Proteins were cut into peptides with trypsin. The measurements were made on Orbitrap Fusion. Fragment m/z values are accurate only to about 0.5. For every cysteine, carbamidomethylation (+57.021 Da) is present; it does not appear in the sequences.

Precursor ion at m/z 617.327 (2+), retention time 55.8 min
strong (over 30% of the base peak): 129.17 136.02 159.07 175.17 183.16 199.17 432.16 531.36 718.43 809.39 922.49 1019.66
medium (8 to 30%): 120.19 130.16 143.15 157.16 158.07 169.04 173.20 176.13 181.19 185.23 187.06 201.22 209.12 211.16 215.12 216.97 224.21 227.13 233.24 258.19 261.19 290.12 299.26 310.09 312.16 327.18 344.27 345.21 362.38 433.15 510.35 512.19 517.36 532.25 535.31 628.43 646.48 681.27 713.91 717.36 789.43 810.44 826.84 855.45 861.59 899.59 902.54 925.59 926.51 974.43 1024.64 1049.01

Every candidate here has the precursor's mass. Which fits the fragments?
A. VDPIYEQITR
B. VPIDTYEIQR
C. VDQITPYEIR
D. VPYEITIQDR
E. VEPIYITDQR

Select A (VDPIYEQITR). Matching the b and y ions to the spectrum gives 10 for A, 3 for B, 4 for C, 3 for D and 1 for E.

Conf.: 99%
Matched peaks: [(809.39, "y(6)"), (175.17, "y(1)"), (1019.66, "y(8)"), (136.02, "imm Y"), (922.49, "y(7)"), (810.44, "y(6) 13C"), (187.06, "a(2)"), (717.36, "b(6)"), (510.35, "y(8)^2+"), (258.19, "y(2)-H2O"), (517.36, "y(4)"), (646.48, "y(5)"), (157.16, "y(1)-H2O"), (312.16, "b(3)"), (215.12, "b(2)"), (628.43, "y(5)-H2O")]